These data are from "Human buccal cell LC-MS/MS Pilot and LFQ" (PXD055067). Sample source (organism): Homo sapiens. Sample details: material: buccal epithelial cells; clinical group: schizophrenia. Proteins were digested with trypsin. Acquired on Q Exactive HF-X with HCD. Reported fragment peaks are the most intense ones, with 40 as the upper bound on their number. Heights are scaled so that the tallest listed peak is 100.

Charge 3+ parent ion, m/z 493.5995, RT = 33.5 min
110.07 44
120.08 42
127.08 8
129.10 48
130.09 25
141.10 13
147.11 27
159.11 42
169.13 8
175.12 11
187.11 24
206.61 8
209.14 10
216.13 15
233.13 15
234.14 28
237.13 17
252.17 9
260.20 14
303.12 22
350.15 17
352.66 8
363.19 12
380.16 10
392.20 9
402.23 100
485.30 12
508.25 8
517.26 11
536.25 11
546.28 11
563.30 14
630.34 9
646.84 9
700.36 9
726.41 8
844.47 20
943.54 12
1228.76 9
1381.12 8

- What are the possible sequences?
  VSPDHVTLLDPASK, 99%

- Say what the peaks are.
  402.23 = y4, 129.10 = y1-H2O, 110.07 = imm H, 159.11 = a2, 234.14 = y2, 147.11 = y1, 130.09 = y1-NH3, 187.11 = b2, 844.47 = y8, 237.13 = int HV, 350.15 = int PDH, 216.13 = y2-H2O, 943.54 = y9, 517.26 = y5, 536.25 = b5, 209.14 = int HV-CO, 630.34 = y6, 646.84 = y12^2+, 508.25 = a5, 726.41 = y7-NH3

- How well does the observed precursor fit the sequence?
  The m/z calculates to 493.5998, so the error is -0.7 ppm.

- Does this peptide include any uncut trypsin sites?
  None were missed.

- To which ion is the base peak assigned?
  m/z 402.23 = y4; the last 4 residues (PASK), charge 1+.